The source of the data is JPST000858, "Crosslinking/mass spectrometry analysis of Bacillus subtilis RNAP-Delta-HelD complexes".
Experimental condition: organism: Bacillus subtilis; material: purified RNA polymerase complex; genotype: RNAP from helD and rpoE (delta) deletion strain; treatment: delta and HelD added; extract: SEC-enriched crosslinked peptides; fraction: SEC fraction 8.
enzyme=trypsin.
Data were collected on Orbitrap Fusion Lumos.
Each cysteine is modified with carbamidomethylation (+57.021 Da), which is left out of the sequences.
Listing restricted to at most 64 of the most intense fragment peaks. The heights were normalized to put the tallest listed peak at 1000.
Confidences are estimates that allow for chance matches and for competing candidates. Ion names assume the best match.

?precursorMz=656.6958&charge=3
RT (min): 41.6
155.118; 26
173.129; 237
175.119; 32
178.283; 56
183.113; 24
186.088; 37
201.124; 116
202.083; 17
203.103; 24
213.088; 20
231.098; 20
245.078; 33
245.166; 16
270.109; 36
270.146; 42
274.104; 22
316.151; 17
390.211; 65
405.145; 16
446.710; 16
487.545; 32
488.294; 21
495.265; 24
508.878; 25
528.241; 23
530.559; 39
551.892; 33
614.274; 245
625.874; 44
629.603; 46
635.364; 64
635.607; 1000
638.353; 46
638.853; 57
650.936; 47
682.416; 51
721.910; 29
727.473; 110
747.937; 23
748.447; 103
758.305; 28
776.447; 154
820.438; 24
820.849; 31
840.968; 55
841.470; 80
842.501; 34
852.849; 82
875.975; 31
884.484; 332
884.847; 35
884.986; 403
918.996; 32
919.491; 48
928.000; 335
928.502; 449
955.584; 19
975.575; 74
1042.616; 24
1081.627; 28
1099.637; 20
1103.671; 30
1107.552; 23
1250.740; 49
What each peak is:
- 488.29: y4
- 635.36: y5 +F
- 748.45: y6 +I
- 975.58: y8 +NI
- 1103.67: y9 +K
- 1250.74: y10 +F
- 625.87: y10(2+)
- 682.42: y11(2+) +I
- 747.94: y12(2+) +M
- 776.45: y13(2+) +G
- 840.97: y14(2+) +E
- 884.48: y15(2+) +S
- 928.00: y16(2+) +S
- 201.12: b2 +LS
- 1107.55: b10
- 875.98: y15-17(2+)
- 919.00: y16-18(2+)
- 919.49: y16-17(2+)
- 183.11: b2-18
- 270.15: b3-18
- 173.13: a2
- 274.10: int. SEG
- 405.15: int. SEGM
- 841.47: y14(2+) iso1
- 884.99: y15(2+) iso1
- 928.50: y16(2+) iso1
Possible peptides:
1) LSSEGMIFKNIIFRGQK [firm, 99%]
Chemical formula: C89H146N24O24S
Matched intensity: 53%
Cleavages seen: 13 of 16
Stretches of unproven order: R14-K17